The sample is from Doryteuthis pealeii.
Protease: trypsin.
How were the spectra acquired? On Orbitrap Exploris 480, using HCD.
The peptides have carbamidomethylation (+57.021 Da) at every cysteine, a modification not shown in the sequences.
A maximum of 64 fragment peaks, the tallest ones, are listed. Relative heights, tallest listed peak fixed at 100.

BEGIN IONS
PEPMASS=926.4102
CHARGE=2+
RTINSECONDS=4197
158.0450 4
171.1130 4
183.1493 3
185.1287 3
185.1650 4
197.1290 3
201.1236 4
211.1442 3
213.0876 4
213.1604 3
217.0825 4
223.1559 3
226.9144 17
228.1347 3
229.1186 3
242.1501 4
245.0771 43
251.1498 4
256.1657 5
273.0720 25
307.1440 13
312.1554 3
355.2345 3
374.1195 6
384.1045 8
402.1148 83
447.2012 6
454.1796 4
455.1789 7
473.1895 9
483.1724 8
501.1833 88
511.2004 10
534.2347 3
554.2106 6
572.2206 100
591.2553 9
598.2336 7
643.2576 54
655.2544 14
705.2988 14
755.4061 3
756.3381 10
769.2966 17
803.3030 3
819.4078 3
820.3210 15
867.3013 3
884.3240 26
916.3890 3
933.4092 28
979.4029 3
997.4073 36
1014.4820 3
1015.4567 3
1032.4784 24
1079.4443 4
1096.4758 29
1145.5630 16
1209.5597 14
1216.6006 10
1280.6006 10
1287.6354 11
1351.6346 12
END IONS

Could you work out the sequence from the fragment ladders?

Precursor record: m/z 926.4102 | charge 2+ | neutral mass 1850.806 Da.

Here is the y series, read from the C-terminus and starting from water plus a proton (19.018):
y2 307.1440: +288.1262 = maybe C(+57.02) + K; order not shown
y3 454.1796: +147.0356 = M(+15.99)
y4 511.2004: +57.0208 = G
y5 598.2336: +87.0332 = S
y6 655.2544: +57.0208 = G
y7 769.2966: +114.0422 = N
y8 884.3240: +115.0274 = D
y9 997.4073: +113.0833 = L/I
y10 1096.4758: +99.0685 = V
y11 1209.5597: +113.0839 = L/I
y12 1280.6006: +71.0409 = A
y13 1351.6346: +71.0340 = A
Subtracting the last y ion from MH+: 500.18 = an open gap

b series (read from the N-terminus; start 1.007, a proton):
b1 158.0450: +157.0377 = D with the terminal +42.01
b2 273.0720: +115.0270 = D
b3 402.1148: +129.0428 = E
b4 501.1833: +99.0685 = V
b5 572.2206: +71.0373 = A
b6 643.2576: +71.0370 = A
b7 756.3381: +113.0805 = L/I

That gives [+42.0106]-DDEVAALVLDNGSGM[+15.9949](288.1262 Da); these steps do not settle the rest. Any L could be I.

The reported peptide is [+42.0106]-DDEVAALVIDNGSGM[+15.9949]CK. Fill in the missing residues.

288.1262 = C[+57.0215]K (calculated 288.126)
Total: 1850.803 Da calculated, 1850.806 Da from the precursor.

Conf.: confident, 99%
Peak annotations: 158.0450 -> b1, 171.1130 -> internal VA, 185.1287 -> internal AL, 185.1650 -> internal LV-CO, 201.1236 -> internal EV-CO, 213.1604 -> internal LV, 229.1186 -> internal EV, 242.1501 -> internal VAA, 245.0771 -> a2, 256.1657 -> internal AAL, 273.0720 -> b2, 307.1440 -> y2, 355.2345 -> internal VAAL, 374.1195 -> a3, 384.1045 -> b3-H2O, 402.1148 -> b3, 447.2012 -> y4-CH4SO, 454.1796 -> y3, 473.1895 -> a4, 483.1724 -> b4-H2O, 501.1833 -> b4, 511.2004 -> y4, 534.2347 -> y5-CH4SO, 554.2106 -> b5-H2O, 572.2206 -> b5, 591.2553 -> y6-CH4SO, 598.2336 -> y5, 643.2576 -> b6, 655.2544 -> y6, 705.2988 -> y7-CH4SO, 756.3381 -> b7, 769.2966 -> y7, 820.3210 -> y8-CH4SO, 867.3013 -> y8-NH3, 884.3240 -> y8, 933.4092 -> y9-CH4SO, 979.4029 -> y9-H2O, 997.4073 -> y9, 1032.4784 -> y10-CH4SO, 1079.4443 -> y10-NH3, 1096.4758 -> y10, 1145.5630 -> y11-CH4SO, 1209.5597 -> y11, 1216.6006 -> y12-CH4SO, 1280.6006 -> y12, 1287.6354 -> y13-CH4SO, 1351.6346 -> y13